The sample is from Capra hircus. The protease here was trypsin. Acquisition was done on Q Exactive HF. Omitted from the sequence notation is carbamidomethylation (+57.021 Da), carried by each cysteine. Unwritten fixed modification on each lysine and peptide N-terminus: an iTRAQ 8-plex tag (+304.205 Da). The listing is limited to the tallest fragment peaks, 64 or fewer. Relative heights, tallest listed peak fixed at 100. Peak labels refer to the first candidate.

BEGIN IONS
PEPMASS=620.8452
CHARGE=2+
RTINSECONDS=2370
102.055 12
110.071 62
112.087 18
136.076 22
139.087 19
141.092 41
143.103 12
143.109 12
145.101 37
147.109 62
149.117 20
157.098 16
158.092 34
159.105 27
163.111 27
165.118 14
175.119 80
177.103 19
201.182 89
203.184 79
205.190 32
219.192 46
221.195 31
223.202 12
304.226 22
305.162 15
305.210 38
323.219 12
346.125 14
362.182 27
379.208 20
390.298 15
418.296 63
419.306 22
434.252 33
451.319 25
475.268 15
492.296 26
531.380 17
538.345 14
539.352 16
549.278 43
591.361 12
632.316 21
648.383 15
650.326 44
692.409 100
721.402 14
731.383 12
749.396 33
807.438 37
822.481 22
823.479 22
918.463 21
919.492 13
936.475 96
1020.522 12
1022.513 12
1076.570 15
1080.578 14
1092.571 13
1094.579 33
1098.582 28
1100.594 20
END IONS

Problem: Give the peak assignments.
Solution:
- y(1) +R, 175.119
- y(3) +GF, 379.208
- y(4) +L, 492.296
- y(5) +V, 591.361
- y(6) +T, 692.409
- y(7) +D, 807.438
- b(1) +E, 434.252
- b(2) +D, 549.278
- b(3) +T, 650.326
- b(4) +V, 749.396
- b(6) +LG, 919.492
- y(1)-NH3, 158.092
- y(2)-NH3, 305.162
- y(3)-NH3, 362.182
- y(4)-NH3, 475.268
- b(3)-H2O, 632.316
- b(4)-H2O, 731.383
- a(4), 721.402
- imm(E), 102.055
- imm(R-NH3), 112.087
- whole tag, 305.210

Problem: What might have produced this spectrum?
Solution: EDTVLGFR 99%

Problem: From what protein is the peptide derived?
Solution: Complement C3 (LOC102179374, A0A452ED72), residues 1455 to 1462 (other genes whose proteins hold it: 4).

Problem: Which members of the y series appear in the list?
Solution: y1, y3, y4, y5, y6 and y7.